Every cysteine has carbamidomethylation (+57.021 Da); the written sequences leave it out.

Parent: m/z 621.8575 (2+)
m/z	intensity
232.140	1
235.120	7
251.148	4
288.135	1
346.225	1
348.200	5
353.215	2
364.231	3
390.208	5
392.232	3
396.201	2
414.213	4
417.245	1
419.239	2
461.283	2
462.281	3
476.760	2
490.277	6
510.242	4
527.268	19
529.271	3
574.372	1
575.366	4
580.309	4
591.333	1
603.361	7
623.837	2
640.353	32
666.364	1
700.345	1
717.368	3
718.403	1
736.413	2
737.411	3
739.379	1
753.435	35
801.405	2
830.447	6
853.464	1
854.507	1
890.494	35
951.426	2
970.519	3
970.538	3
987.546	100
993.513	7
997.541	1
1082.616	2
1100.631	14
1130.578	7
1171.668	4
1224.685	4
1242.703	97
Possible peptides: {"AALPHLLHASGR": 0.99}
Formula: C55H91N19O14
Monoisotopic mass: 1241.6993 Da
Intensity explained: 85%
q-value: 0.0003
Protein: Fatty acid synthase (Fasn, P19096)
Protein positions: 418-429
Protein's organism: Mus musculus
Ions assigned: y9 (987.546) | prec (1242.703) | y8 (890.494) | y7 (753.435) | y6 (640.353) | y5 (527.268) | y10 (1100.631) | PH internal (235.120) | b6 (603.361) | b5 (490.277) | y4 (390.208) | LPH internal (348.200) | y11 (1171.668) | HL internal (251.148) | a6 (575.366) | y5-NH3 (510.242) | HLL internal (364.231) | a5 (462.281) | y9-NH3 (970.519) | LPHL internal (461.283) | y10-H2O (1082.616) | y7-NH3 (736.413) | ALPH internal (419.239) | b4 (353.215) | y2 (232.140)

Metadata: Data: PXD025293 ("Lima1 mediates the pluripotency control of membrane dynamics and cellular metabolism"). Material from Mus musculus was analysed. The sample: treatment: proximity-dependent biotinylation of Lima1 interactors; extract: anti-biotin antibody enrichment of biotinylated peptides. Enzyme used for proteolysis: trypsin. Instrument | timsTOF Pro. Charge deconvolution was applied to those fragments whose charge was readable.